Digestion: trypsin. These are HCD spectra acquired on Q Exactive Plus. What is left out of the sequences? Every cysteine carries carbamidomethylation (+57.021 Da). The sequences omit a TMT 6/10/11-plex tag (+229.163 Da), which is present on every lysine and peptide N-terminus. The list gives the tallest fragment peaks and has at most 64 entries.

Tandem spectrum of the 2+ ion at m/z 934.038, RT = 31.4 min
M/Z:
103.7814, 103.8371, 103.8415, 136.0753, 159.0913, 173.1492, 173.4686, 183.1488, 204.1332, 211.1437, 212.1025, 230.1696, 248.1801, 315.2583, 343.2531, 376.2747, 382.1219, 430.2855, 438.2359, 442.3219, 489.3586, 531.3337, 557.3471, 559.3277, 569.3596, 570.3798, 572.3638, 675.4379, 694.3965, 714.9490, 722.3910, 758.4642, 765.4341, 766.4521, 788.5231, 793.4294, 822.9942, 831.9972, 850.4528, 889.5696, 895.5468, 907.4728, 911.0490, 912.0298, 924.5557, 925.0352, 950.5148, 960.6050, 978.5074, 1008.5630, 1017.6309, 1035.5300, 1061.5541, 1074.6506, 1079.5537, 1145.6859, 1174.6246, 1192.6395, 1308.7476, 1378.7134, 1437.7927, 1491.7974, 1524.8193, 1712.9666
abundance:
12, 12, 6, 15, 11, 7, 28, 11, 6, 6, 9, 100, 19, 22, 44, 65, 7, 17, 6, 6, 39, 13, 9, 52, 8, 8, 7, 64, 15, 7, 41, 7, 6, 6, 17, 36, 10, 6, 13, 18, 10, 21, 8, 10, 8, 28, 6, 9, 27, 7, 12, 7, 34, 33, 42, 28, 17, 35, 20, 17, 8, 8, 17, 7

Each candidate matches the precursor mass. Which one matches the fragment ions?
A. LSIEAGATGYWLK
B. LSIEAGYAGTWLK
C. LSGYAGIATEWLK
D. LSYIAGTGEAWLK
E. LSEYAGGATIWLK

E = LSEYAGGATIWLK.

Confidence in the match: 0.99
Fragment assignments: 230.17: whole tag, 376.27: y1, 675.44: y3, 559.33: b3, 343.25: b1, 1079.55: b9, 722.39: b4, 489.36: y2, 793.43: b5, 1192.64: b10, 1061.55: b9-H2O, 1074.65: y8, 1145.69: y9, 925.04: p-H2O²⁺, 978.51: b8, 315.26: a1, 907.47: b7, 1308.75: y10, 889.57: y5, 788.52: y4, 1524.82: y12, 430.29: b2, 1174.62: b10-H2O, 1378.71: b11, 136.08: immonium Y, 694.40: a4, 850.45: b6, 531.33: a3, 1017.63: y7, 159.09: immonium W, 960.61: y6, 1491.80: b12, 1437.79: y11, 765.43: a5, 950.51: a8